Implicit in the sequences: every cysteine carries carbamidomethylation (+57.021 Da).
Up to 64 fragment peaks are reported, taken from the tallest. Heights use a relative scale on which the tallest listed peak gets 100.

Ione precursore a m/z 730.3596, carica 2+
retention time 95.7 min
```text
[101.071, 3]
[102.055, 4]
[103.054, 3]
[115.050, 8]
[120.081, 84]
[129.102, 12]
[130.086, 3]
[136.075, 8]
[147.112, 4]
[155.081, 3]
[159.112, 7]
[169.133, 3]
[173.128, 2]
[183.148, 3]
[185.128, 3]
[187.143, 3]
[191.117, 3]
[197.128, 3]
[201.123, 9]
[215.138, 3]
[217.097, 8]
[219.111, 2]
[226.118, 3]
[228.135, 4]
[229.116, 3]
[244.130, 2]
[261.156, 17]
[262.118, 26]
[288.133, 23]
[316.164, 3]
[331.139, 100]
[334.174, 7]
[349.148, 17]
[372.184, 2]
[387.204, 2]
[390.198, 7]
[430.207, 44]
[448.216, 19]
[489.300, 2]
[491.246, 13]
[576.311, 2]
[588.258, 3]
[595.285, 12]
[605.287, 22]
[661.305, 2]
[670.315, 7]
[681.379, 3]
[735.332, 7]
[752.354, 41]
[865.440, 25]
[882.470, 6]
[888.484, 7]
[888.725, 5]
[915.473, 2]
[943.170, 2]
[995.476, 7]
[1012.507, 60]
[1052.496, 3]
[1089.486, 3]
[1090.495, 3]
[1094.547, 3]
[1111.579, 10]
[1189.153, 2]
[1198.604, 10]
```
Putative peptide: [Carbamyl]-AFSVFLFNTENK - 99%
Matched intensity: 79%
Source protein: Isopentenyl-diphosphate Delta-isomerase 1 (IDI1, Q13907)
Location: 53-64
Precursor neutral mass: 1458.705 Da
Residues the ladder does not order: none
Fragment matches: immonium E 102.055, b1 115.050, immonium F 120.081, y1-18 129.102, y1-17 130.086, y1 147.112, y2-17 244.130, y2 261.156, b2 262.118, internal FSV-18 316.164, b3-18 331.139, internal FSV 334.174, b3 349.148, y3-18 372.184, y3 390.198, b4-18 430.207, b4 448.216, y4 491.246, y5-17 588.258, b5 595.285, y5 605.287, y6-17 735.332, y6 752.354, y7 865.440, y8-17 995.476, y8 1012.507, y9-17 1094.547, y9 1111.579, y10 1198.604

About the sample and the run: The sample was obtained from Homo sapiens. Recorded for this sample: extract: whole proteome; method: triplex SILAC (light/medium/heavy), basic reversed-phase fractionation, Q Exactive; silac mix: light lenalidomide 1 uM, medium lenalidomide 10 uM, heavy DMSO; fraction: 06. The protease here was trypsin. MS2 fragmentation method: HCD.